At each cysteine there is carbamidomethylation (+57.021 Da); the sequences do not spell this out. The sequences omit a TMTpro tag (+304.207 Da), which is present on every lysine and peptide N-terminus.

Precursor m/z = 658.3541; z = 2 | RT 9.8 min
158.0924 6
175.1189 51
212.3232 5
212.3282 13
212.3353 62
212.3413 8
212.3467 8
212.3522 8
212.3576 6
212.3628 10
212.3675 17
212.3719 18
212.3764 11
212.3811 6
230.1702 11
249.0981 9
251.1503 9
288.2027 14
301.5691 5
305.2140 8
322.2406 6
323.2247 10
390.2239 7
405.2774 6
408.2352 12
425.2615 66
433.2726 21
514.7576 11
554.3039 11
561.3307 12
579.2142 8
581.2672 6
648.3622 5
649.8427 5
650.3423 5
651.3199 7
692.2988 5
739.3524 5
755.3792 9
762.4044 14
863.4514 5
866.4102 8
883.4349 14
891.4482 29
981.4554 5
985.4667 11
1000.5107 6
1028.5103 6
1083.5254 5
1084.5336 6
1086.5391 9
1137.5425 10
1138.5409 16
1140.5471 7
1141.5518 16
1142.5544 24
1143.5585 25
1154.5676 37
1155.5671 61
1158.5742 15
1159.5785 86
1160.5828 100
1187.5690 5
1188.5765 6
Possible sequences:
1. QQSNEHLR - 99%
Modifications: only the fixed ones
Molecular formula: C48[13C]7H91N17[15N]2O18
Theoretical neutral mass: 1314.6965 Da
Precursor mass error: -2.2 ppm
Explained intensity: 32%
Bond coverage: 7 of 7
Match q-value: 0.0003
Observed mass: 1314.694 Da
Order not fixed by the main ion series: none
Assignments:
158.0924,y1-NH3
175.1189,y1
288.2027,y2
305.2140,intact tag
405.2774,a1
408.2352,y3-NH3
425.2615,y3
433.2726,b1
514.7576,b6²⁺
554.3039,y4
561.3307,b2
648.3622,b3
649.8427,precursor-NH3²⁺
650.3423,y5-H2O
651.3199,y5-NH3
755.3792,y6
762.4044,b4
863.4514,a5
866.4102,y7-NH3
883.4349,y7
891.4482,b5
1000.5107,a6
1028.5103,b6

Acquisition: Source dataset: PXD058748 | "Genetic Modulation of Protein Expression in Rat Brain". The sample comes from Rattus norvegicus. Sample details: material: whole brain. Proteolytic enzyme: trypsin. Instrument and fragmentation method: Orbitrap Fusion, HCD.